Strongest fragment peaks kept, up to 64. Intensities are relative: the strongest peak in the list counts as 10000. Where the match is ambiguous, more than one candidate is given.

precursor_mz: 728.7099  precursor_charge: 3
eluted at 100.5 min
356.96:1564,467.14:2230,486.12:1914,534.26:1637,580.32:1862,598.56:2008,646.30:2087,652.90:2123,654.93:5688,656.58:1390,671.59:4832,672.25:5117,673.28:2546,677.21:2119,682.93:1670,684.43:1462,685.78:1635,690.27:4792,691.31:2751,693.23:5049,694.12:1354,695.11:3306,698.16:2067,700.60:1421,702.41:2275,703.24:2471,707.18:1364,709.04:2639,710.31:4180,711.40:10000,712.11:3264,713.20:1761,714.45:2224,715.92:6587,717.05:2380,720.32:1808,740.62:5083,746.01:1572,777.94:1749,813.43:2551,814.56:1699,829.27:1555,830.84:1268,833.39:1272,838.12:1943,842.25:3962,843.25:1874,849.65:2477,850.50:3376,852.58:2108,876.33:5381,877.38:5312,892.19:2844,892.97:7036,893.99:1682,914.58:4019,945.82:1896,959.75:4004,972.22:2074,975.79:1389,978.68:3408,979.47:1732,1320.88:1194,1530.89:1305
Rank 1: [Acetyl]-SVQENELPQQLWPWIFK
Probability: 90%
Also possible: n/a
Mods: acetylation on the N-terminus
Elemental formula: C104H150N24O28
Monoisotopic mass: 2183.1051 Da
Mass error: +1.2 ppm
Intensity explained: 25%
Order not shown by the fragments: S1-V2, N5-L7, P8-Q9, P13-I15, F16-K17
Explained peaks:
356.96  b3
486.12  b4
534.26  b9^2
598.56  b10^2
654.93  b11^2
671.59  y10^2
690.27  y5
691.31  y5 13C
842.25  b7
843.25  b7 13C
876.33  y6
914.58  y14^2
945.82  b15^2
978.68  y15^2

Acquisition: Proteins were digested with trypsin. Fragmentation technique: CID. Fragments were measured at unit resolution, so match them within 0.5 m/z.